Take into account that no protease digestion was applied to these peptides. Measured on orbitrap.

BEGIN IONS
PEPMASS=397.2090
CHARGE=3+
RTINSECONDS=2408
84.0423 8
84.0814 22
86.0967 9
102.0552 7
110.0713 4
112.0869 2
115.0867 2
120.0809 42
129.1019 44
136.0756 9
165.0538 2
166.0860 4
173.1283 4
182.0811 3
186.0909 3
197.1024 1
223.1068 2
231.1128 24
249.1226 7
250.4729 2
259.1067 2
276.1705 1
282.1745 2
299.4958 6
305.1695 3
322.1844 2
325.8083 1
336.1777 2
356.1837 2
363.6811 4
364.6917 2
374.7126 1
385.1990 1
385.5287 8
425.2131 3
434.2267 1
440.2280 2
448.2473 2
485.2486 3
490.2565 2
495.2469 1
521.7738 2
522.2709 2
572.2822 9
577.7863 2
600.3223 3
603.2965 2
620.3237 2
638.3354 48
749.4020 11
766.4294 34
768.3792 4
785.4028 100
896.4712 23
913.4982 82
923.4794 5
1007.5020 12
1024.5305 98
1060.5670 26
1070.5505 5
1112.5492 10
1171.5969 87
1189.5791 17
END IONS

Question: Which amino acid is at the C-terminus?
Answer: F = phenylalanine.

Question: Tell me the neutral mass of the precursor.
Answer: 1188.605 Da, from (m/z − 1.00728) × 3.

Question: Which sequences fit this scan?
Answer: EFKGRSYRF - 99%

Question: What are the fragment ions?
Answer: 166.0860 y1, 322.1844 y2, 485.2486 y3, 572.2822 y4, 364.6917 y5 2+, 785.4028 y6, 913.4982 y7, 305.1695 y7 3+, 1060.5670 y8, 1024.5305 b8, 356.1837 y5-NH3 2+, 768.3792 y6-NH3, 896.4712 y7-NH3, 448.2473 y7-H2O 2+, 522.2709 y8-NH3 2+, 259.1067 b2-H2O, 223.1068 b4-NH3 2+, 600.3223 b5-H2O, 1007.5020 b8-NH3, 102.0552 a1, 249.1226 a2, 276.1705 int FK, 84.0814 imm K-NH3, 112.0869 imm R-NH3, 120.0809 imm F, 136.0756 imm Y